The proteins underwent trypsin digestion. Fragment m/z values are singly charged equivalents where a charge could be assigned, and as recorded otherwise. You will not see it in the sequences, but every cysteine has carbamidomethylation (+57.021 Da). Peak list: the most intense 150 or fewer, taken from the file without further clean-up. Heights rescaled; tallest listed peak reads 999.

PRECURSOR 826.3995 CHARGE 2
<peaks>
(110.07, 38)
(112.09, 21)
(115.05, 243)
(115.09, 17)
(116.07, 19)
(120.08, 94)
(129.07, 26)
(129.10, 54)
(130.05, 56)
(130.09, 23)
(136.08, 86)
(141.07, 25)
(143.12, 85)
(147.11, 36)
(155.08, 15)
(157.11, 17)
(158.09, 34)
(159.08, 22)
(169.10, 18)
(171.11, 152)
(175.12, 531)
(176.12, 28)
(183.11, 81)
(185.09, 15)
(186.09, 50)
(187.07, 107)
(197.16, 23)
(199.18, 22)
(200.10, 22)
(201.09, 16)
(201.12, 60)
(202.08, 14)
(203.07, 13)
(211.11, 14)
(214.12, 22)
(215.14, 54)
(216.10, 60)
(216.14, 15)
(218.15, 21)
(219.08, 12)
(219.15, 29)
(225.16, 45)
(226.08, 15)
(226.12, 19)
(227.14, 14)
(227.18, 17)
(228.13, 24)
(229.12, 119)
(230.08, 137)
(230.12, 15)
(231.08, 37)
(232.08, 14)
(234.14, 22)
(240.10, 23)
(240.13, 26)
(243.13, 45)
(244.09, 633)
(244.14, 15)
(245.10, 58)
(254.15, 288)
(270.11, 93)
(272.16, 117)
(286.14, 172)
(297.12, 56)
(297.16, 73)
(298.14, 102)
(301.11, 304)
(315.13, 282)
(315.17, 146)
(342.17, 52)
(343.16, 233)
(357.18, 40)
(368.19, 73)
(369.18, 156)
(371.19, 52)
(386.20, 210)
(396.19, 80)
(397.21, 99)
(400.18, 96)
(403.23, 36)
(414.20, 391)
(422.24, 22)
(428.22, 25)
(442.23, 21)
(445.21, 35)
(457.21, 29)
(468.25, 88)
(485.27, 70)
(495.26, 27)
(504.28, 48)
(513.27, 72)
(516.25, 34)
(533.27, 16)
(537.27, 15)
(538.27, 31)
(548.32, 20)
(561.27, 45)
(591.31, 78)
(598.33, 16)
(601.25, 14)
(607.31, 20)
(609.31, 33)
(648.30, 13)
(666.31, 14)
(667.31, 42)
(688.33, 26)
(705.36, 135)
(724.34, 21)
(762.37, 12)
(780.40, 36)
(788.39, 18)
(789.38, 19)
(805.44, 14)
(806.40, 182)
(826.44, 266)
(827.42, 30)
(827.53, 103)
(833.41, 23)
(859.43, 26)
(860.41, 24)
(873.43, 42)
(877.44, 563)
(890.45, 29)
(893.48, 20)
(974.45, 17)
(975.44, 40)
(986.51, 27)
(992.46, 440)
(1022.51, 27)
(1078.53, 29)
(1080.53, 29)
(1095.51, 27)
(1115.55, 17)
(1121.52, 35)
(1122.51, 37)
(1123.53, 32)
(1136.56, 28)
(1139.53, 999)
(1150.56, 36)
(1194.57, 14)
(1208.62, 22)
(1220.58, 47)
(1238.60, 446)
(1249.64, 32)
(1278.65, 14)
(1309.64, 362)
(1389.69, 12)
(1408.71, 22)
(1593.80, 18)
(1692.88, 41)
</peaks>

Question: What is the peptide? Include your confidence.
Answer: GGEVAVFDATNSTLDR
Confidence: 99%

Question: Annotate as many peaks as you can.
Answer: immonium R-NH3 112.09, b2 115.05, immonium F 120.08, internal-VA-CO 143.12, y1-H2O 157.11, y1-NH3 158.09, internal-GE-CO 159.08, internal-VA 171.11, y1 175.12, y1+i 176.12, internal-GE 187.07, internal-EV-CO 201.12, internal-NS 202.08, internal-EV-H2O 211.11, internal-TL 215.14, a3 216.10, internal-TL+i 216.14, b3-H2O 226.08, internal-EV 229.12, internal-EV+i 230.12, b3 244.09, b3+i 245.10, internal-GEV 286.14, a4 315.17, b4 343.16, internal-GEVA 357.18, y3-NH3 386.20, b5-H2O 396.19, y3 403.23, b5 414.20, a6 485.27, b6-H2O 495.26, y4 504.28, b6 513.27, y10-H2O^2 561.27, y5 591.31, y6-NH3 688.33, y6 705.36, y7-H2O 788.39, y7-NH3 789.38, y7 806.40, y8-H2O 859.43, y8-NH3 860.41, y8 877.44, y9-H2O 974.45, y9-NH3 975.44, y9 992.46, y10-H2O 1121.52, y10-NH3 1122.51, y10 1139.53, y11 1238.60, y12 1309.64, y13 1408.71

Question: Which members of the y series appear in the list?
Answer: y1, y3, y4, y5, y6, y7, y8, y9, y10, y11, y12 and y13.

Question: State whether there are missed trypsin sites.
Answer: Missed cleavages: none.

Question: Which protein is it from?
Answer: 6-phosphofructo-2-kinase/fructose-2, 6-bisphosphatase isoform X1 (LOC118269058, A0A9R0EK07, Spodoptera frugiperda), residues 149 to 164 (other genes whose proteins hold it: 2).